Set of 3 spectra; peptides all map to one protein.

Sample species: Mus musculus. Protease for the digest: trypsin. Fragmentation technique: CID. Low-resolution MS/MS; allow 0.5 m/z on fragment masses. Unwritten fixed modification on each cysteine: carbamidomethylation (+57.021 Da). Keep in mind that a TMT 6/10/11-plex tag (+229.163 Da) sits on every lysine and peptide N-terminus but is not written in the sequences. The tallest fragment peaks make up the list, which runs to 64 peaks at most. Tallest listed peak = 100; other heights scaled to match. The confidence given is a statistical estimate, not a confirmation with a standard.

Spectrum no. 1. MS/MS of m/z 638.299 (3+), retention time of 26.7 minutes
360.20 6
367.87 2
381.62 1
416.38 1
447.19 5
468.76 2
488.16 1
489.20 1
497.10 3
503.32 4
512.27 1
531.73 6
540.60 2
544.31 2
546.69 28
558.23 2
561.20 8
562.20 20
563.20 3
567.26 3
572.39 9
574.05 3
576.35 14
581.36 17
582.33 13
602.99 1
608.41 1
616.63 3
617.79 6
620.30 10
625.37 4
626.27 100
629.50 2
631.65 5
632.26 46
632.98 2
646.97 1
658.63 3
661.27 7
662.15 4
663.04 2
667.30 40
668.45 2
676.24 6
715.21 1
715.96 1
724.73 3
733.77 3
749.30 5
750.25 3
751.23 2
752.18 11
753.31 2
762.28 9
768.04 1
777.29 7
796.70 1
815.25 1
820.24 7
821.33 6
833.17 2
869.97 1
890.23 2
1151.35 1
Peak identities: y3 = 360.20, y4 = 447.19, b8-H2O++ = 503.32, b9-H2O++ = 531.73, y5 = 562.20, y5 iso1 = 563.20, b10-H2O++ = 567.26, y12-H2O++ = 572.39, b10++ = 576.35, y12++ = 581.36, b11-H2O++ = 617.79, y6 = 661.27, y6 iso1 = 662.15, b12-H2O++ = 667.30, b12++ = 676.24, b13++ = 733.77, b5 = 752.18, b5 iso1 = 753.31, y7 = 762.28, b14++ = 777.29
Sequence: SCSSTPSSGATVDSGQR (confidence 99%)

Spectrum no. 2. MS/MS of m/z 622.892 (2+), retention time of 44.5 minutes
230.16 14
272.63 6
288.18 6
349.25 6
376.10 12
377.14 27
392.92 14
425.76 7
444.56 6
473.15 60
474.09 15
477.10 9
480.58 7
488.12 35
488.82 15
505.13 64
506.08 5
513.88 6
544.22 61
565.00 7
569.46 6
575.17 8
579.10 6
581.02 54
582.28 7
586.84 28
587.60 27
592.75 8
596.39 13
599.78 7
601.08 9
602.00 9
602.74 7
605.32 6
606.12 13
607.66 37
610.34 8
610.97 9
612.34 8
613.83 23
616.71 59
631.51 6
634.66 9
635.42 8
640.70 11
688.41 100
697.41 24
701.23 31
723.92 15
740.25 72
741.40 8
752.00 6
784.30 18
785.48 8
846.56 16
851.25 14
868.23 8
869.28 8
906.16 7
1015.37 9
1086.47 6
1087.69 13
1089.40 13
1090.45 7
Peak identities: a1 = 349.25, y1 = 376.10, b1 = 377.14, a2 = 477.10, b2-NH3 = 488.12, b2 = 505.13, b2 iso1 = 506.08, y3 = 544.22, precursor-H2O++ = 613.83, b4 = 701.23, y5 = 740.25, y5 iso1 = 741.40
Sequence: FQPVPAK (confidence 85%)

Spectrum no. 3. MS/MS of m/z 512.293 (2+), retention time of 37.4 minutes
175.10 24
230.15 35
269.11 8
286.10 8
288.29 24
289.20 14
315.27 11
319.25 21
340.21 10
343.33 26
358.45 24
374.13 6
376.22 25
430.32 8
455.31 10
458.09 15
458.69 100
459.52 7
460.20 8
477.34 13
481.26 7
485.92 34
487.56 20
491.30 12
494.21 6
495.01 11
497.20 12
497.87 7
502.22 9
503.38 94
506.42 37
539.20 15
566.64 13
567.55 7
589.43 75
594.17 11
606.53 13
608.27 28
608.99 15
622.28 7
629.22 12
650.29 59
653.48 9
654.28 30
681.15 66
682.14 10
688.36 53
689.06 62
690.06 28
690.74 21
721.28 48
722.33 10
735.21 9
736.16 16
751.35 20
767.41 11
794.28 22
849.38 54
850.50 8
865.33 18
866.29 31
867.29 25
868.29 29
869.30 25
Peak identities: y1 = 175.10, y4++ = 269.11, y2-NH3 = 286.10, a1 = 315.27, b1 = 343.33, y3 = 374.13, b2 = 430.32, precursor-H2O++ = 503.38, y5 = 594.17, a4 = 622.28, b4 = 650.29, y6 = 681.15, y6 iso1 = 682.14, b5 = 721.28, b5 iso1 = 722.33, b6 = 849.38, b6 iso1 = 850.50
Sequence: LSGYAQR (confidence 98%)

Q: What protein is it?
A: [F-actin]-monooxygenase MICAL3 (Mical3, Q8CJ19).